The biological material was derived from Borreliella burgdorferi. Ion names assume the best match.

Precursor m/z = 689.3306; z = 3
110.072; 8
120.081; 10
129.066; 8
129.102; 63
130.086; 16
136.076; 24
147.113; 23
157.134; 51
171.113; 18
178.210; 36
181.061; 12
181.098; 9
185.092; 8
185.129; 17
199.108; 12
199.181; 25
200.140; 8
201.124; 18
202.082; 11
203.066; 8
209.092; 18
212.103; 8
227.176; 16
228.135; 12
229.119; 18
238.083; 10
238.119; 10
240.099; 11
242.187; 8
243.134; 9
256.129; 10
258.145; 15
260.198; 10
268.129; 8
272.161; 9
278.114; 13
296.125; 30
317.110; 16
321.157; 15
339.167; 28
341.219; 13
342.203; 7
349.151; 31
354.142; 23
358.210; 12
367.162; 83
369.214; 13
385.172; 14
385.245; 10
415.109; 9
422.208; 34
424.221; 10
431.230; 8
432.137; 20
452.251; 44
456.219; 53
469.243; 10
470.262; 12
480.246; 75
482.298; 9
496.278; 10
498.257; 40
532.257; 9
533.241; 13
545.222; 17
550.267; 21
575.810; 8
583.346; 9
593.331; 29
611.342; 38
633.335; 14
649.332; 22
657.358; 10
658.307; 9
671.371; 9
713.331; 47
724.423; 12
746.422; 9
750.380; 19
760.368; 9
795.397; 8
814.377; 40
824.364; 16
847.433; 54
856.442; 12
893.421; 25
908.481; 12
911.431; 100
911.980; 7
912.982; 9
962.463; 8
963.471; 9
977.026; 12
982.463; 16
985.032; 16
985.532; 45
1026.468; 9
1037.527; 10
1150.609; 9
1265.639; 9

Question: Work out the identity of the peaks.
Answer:
m/z 147.113: y1 +K
m/z 422.208: y3 +M[+15.9949]Q
m/z 550.267: y4 +Q
m/z 713.331: y5 +Y
m/z 814.377: y6 +T
m/z 911.431: y7 +P
m/z 456.219: y7 2+
m/z 1026.468: y8 +D
m/z 385.172: b4
m/z 498.257: b5 +I
m/z 611.342: b6 +I
m/z 724.423: b7 +I
m/z 129.102: y1-H2O
m/z 130.086: y1-NH3
m/z 258.145: y2-NH3
m/z 358.210: y3-CH4SO
m/z 532.257: y4-H2O
m/z 533.241: y4-NH3
m/z 649.332: y5-CH4SO
m/z 750.380: y6-CH4SO
m/z 847.433: y7-CH4SO
m/z 893.421: y7-H2O
m/z 424.221: y7-CH4SO 2+
m/z 962.463: y8-CH4SO
m/z 209.092: b2-H2O
m/z 296.125: b3-H2O
m/z 367.162: b4-H2O
m/z 480.246: b5-H2O
m/z 593.331: b6-H2O
m/z 908.481: b9-H2O
m/z 199.108: a2
m/z 470.262: a5
m/z 583.346: a6
m/z 157.134: int AI-CO
m/z 185.092: int PS
m/z 185.129: int AI
m/z 199.181: int II-CO
m/z 201.124: int ID-CO
m/z 202.082: int SN
m/z 203.066: int DS
m/z 227.176: int II
m/z 229.119: int ID
m/z 238.119: int PSA-H2O
m/z 256.129: int PSA
m/z 272.161: int SAI
m/z 317.110: int DSN
m/z 342.203: int IID
m/z 369.214: int PSAI
m/z 385.245: int SAII
m/z 432.137: int DSND
m/z 482.298: int PSAII
m/z 136.076: immonium Y
m/z 963.471: y8-CH4SO isotope

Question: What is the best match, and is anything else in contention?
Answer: EPSAIIIDSNDPTYQM[+15.9949]QK [99%]

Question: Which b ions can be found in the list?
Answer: b4, b5, b6 and b7.